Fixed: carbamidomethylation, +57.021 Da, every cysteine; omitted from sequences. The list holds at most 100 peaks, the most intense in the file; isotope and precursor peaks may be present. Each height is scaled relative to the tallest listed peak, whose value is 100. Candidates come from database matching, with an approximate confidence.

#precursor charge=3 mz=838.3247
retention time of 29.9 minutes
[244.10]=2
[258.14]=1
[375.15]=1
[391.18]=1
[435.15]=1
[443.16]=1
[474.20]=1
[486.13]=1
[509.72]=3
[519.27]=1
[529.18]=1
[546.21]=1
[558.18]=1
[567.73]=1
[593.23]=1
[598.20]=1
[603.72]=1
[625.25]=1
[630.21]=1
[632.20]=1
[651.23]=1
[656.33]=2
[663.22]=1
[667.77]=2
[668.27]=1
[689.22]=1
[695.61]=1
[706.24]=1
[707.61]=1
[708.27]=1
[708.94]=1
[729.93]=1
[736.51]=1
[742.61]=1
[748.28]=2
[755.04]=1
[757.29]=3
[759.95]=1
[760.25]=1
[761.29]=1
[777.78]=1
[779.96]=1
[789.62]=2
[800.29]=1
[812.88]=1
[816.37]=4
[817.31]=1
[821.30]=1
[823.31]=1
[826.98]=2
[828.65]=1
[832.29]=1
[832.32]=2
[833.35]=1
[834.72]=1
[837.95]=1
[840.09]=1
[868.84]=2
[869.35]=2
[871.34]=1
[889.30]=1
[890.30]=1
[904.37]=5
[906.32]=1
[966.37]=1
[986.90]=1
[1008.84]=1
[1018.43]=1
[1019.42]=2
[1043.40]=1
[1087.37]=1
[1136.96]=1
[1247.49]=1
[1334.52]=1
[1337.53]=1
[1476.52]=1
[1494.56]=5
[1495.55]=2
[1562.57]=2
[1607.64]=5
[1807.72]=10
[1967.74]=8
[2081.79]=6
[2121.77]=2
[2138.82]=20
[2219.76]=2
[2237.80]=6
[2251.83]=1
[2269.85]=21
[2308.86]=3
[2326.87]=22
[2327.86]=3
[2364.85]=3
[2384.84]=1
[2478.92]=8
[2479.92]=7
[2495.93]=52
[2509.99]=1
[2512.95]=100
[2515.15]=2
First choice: WGMGNCAELCSNDSDCHKDEK
Reliability: 0.99
Next best: none in contention
Molecular formula: C98H149N31O39S4
Error: +0.4 ppm
Share of listed intensity explained: 69%
Bond coverage: 17 of 20
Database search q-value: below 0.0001
Neutral mass: 2511.952 Da
Annotation: parent = 2512.95; y20 = 2326.87; y19 = 2269.85; y18 = 2138.82; y15 = 1807.72; y16 = 1967.74; y17 = 2081.79; b19 = 2237.80; y13 = 1607.64; y12 = 1494.56; y15 2+ = 904.37; y6 = 816.37; y20 isotope = 2327.86; y20-H2O = 2308.86; y19 3+ = 757.29; y8 2+ = 509.72; y12 isotope = 1495.55; b9 = 1019.42; parent-H2O 3+ = 832.32; y14 2+ isotope = 869.35; b2 = 244.10; y14 2+ = 868.84; y18-NH3 = 2121.77; y11 2+ = 667.77; y5 = 656.33; b19-H2O = 2219.76; b3 = 375.15; y8 = 1018.43; y2-H2O = 258.14; y12-H2O = 1476.52; y19-H2O = 2251.83; b8-NH3 = 889.30; b8 = 906.32; b6 = 706.24; b6-NH3 = 689.22; y11 = 1334.52; y11 2+ isotope = 668.27; y10 = 1247.49; b5-NH3 = 529.18; b7-NH3 = 760.25; int CAEL = 474.20; y3 = 391.18; b5 = 546.21; y4 = 519.27

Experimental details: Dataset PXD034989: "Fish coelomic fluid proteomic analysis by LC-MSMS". Peptides were generated by digestion with trypsin. What were the spectra measured on? timsTOF Pro.